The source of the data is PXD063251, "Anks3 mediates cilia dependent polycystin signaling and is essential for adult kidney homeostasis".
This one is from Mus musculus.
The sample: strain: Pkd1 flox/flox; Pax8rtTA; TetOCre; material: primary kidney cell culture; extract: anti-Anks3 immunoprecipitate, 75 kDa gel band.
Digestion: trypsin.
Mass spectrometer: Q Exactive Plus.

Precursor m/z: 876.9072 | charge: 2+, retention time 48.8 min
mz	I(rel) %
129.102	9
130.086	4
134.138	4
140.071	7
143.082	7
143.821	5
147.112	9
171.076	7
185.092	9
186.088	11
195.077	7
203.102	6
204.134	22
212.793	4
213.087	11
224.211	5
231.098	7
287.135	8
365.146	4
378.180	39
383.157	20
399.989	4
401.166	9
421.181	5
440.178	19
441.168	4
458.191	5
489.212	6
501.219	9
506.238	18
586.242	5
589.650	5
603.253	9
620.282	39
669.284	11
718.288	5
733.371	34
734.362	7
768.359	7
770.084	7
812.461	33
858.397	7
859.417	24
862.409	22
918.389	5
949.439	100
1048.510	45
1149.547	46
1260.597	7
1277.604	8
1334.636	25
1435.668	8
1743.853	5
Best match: ETSTGQTVSELNQC(+71.04)GK
Probability: 0.90
Calculated monoisotopic mass: 1751.7996 Da | Explained intensity: 68% | Cleavages seen: 14 of 15 | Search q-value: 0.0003 | Protein match: Zinc finger protein 266 (Zfp266, E9Q2S7) | Protein's organism: Mus musculus | Measured neutral mass: 1751.800 Da
Assignments:
m/z 129.102: y1-H2O
m/z 130.086: y1-NH3
m/z 147.112: y1
m/z 186.088: int(GQ)
m/z 203.102: a2
m/z 204.134: y2
m/z 213.087: b2-H2O
m/z 231.098: b2
m/z 287.135: int(TGQ)
m/z 378.180: y3
m/z 401.166: b4-H2O
m/z 458.191: b5-H2O
m/z 489.212: y4-NH3
m/z 506.238: y4
m/z 586.242: b6-H2O
m/z 603.253: y5-NH3
m/z 620.282: y5
m/z 733.371: y6
m/z 862.409: y7
m/z 949.439: y8
m/z 1048.510: y9
m/z 1149.547: y10
m/z 1260.597: y11-NH3
m/z 1277.604: y11
m/z 1334.636: y12
m/z 1435.668: y13